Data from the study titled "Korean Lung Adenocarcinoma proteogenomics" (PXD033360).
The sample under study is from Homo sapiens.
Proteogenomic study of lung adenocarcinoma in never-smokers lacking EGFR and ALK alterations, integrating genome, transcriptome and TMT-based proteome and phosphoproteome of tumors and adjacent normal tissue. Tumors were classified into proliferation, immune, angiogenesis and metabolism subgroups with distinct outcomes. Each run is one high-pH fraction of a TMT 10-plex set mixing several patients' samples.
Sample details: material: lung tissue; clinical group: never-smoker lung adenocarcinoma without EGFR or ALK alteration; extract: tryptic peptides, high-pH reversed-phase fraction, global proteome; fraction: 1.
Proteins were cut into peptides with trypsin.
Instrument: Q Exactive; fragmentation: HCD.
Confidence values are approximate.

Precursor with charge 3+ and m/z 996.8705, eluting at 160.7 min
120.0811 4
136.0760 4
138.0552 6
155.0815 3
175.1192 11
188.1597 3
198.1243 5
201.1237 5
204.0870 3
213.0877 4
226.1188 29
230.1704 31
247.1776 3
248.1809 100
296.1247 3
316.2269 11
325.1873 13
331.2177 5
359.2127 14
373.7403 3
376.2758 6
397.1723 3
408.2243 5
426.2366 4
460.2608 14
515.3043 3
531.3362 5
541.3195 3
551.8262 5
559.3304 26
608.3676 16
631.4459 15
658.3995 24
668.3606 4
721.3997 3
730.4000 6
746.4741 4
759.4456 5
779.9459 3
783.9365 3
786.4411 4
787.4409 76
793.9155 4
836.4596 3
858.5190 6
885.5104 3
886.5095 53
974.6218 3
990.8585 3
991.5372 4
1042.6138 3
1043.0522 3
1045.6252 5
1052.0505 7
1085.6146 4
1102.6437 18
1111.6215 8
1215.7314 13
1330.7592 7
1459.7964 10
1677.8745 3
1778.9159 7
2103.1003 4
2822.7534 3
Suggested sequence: [TMT6plex]-ETVVEVPQVTW[Dioxidation]EDIGGLEDVK[TMT6plex]R
ID confidence: 0.90
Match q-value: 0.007; Protein: Transitional endoplasmic reticulum ATPase (VCP, P55072); Residues: 466-487; Protein's organism: Homo sapiens; Measured neutral mass: 2987.590 Da
Fragment ions: 175.1192 y1 | 631.4459 y3 | 316.2269 y3²⁺ | 746.4741 y4 | 373.7403 y4²⁺ | 1045.6252 y7 | 1102.6437 y8 | 551.8262 y8²⁺ | 1215.7314 y9 | 608.3676 y9²⁺ | 1330.7592 y10 | 1459.7964 y11 | 730.4000 y11²⁺ | 1677.8745 y12 | 1778.9159 y13 | 2103.1003 y16 | 1052.0505 y16²⁺ | 359.2127 b1 | 460.2608 b2 | 559.3304 b3 | 658.3995 b4 | 787.4409 b5 | 886.5095 b6 | 1111.6215 b8 | 1085.6146 y8-NH3 | 721.3997 y11-H2O²⁺ | 1043.0522 y16-H2O²⁺ | 541.3195 b3-H2O | 331.2177 a1 | 531.3362 a3 | 759.4456 a5 | 858.5190 a6 | 990.8585 precursor-H2O³⁺ | 198.1243 internal PQ-CO | 201.1237 internal TV | 226.1188 internal PQ | 325.1873 internal VPQ | 426.2366 internal PQVT | 230.1704 tag ion